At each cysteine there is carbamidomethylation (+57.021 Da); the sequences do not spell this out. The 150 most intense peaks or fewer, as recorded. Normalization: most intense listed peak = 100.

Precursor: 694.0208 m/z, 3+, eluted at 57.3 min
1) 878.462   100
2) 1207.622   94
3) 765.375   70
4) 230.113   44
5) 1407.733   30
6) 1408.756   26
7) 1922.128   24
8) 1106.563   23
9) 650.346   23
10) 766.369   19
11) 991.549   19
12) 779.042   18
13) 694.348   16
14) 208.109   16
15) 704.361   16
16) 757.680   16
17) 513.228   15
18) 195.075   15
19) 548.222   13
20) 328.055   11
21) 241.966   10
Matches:
  TQDSQISITDILDSNSSKK - strong, 90%
Error: +3.6 ppm
Order not fixed by the main ion series: T1-Q2, D3-I6, S7-I8, S14-K19
Fragment matches: y6 = 650.346 | y7 = 765.375 | y8 = 878.462 | y9 = 991.549 | y10 = 1106.563 | y11 = 1207.622 | y13 = 1407.733 | y13^2+ = 704.361 | b2 = 230.113

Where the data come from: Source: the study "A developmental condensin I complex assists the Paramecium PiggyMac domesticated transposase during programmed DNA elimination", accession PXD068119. Species: Paramecium tetraurelia. Peptides were generated by digestion with trypsin. Analysis was carried out on timsTOF Pro 2.